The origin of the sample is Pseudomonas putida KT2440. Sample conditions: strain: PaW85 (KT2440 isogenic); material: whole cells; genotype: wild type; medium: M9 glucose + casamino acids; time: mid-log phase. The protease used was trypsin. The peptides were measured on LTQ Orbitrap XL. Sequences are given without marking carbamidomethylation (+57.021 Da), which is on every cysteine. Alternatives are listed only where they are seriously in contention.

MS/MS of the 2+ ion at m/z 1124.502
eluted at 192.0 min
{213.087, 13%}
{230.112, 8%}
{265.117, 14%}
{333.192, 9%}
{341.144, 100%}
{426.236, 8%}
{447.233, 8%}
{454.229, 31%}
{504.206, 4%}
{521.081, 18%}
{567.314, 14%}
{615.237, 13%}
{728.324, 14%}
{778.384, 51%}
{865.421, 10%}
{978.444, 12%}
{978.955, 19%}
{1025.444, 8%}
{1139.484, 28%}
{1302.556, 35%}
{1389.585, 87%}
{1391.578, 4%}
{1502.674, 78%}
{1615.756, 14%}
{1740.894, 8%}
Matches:
1) EYPDQILSYNCSPSFNWK (low)
2) EYPDQLLSYNCSPSFNWK (low)
Peak assignments (best match): internal-PD = 213.087, a2 = 265.117, y2 = 333.192, internal-PDQ = 341.144, y3 = 447.233, internal-PDQI = 454.229, internal-YPDQ = 504.206, internal-PDQIL = 567.314, b5-H2O = 615.237, b6-H2O = 728.324, y6 = 778.384, y7 = 865.421, y16(2+) = 978.444, y8 = 1025.444, y9 = 1139.484, y10 = 1302.556, y11 = 1389.585, y12 = 1502.674, y13 = 1615.756